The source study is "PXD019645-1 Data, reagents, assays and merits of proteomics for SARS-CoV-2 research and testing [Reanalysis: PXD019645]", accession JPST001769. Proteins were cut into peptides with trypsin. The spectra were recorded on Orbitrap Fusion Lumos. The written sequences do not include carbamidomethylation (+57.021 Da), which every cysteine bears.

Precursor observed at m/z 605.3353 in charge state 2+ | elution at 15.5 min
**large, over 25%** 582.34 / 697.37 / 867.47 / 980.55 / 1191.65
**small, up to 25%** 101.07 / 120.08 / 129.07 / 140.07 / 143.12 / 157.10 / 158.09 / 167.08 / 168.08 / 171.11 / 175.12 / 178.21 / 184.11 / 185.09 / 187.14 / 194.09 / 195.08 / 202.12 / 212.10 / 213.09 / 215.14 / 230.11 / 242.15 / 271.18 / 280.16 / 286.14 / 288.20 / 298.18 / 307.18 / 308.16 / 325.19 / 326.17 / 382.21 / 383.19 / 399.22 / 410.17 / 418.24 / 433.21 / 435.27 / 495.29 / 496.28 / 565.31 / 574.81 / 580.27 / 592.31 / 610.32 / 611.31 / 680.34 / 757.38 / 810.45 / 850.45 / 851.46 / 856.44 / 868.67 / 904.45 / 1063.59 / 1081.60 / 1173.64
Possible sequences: {"QTIGLDFFLR": "99%"}
Modifications: none
Theoretical neutral mass: 1208.6554 Da
Precursor error: +0.6 ppm
Backbone bonds with an ion: 9 of 9
Stretches of unproven order: none
Peak labels:
* 101.07 = a1
* 120.08 = imm. F
* 143.12 = internal IG-CO
* 158.09 = y1-NH3
* 171.11 = internal IG
* 175.12 = y1
* 187.14 = internal TI-CO
* 202.12 = a2
* 212.10 = b2-H2O
* 213.09 = b2-NH3
* 215.14 = internal TI
* 230.11 = b2
* 271.18 = y2-NH3
* 286.14 = internal GLD
* 288.20 = y2
* 325.19 = b3-H2O
* 326.17 = b3-NH3
* 382.21 = b4-H2O
* 383.19 = b4-NH3
* 399.22 = internal IGLD
* 410.17 = internal DFF
* 418.24 = y3-NH3
* 433.21 = internal GLDF
* 435.27 = y3
* 495.29 = b5-H2O
* 496.28 = b5-NH3
* 565.31 = y4-NH3
* 582.34 = y4
* 610.32 = b6-H2O
* 611.31 = b6-NH3
* 680.34 = y5-NH3
* 697.37 = y5
* 810.45 = y6
* 850.45 = y7-NH3
* 867.47 = y7
* 904.45 = b8-H2O
* 980.55 = y8
* 1063.59 = y9-H2O
* 1081.60 = y9